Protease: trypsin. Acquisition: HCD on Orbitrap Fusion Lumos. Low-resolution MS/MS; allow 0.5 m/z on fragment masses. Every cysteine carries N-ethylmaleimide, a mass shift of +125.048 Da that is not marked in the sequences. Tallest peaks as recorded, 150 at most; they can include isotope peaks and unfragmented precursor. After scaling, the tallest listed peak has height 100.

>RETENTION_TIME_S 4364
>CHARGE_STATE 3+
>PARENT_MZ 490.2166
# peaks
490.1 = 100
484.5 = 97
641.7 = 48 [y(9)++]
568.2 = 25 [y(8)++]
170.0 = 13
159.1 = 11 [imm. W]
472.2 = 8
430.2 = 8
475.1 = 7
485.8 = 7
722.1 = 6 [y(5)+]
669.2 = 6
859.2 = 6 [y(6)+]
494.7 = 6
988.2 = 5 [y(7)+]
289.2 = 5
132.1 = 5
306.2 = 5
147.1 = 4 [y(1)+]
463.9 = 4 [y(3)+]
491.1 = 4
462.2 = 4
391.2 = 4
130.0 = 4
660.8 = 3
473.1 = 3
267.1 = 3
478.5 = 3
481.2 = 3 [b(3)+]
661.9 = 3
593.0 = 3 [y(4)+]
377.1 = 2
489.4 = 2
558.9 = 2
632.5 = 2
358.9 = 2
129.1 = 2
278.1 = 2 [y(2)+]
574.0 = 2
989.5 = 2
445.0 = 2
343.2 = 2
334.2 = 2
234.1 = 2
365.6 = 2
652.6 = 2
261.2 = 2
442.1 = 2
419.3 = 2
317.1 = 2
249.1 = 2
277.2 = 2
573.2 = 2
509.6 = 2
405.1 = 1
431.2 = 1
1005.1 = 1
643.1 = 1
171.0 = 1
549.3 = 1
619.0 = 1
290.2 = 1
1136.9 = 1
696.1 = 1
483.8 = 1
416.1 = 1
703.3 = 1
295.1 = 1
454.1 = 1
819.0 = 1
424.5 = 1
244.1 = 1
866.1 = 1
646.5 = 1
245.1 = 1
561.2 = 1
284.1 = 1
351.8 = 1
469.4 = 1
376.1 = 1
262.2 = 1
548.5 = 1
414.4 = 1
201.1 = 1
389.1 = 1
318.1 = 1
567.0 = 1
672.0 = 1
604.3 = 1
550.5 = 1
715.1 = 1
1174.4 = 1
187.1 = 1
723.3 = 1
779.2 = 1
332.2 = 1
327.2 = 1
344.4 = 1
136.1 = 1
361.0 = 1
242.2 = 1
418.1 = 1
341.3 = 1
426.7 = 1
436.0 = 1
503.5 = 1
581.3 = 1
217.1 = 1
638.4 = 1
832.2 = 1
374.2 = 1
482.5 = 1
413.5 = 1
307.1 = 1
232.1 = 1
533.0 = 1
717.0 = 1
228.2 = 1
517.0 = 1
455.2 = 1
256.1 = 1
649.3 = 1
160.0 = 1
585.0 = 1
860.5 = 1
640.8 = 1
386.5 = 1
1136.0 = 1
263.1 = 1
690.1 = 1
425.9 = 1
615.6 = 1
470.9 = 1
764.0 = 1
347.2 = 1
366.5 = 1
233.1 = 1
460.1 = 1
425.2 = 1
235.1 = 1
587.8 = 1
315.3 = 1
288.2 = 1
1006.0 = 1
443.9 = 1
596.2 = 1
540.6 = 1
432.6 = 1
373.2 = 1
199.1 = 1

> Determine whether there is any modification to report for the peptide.
None to report.

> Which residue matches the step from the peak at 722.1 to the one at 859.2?
Measured gap 137.1 versus residue mass 137.1: a match to histidine (H).

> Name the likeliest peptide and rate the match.
WFFEHEEWMK (confidence 99%)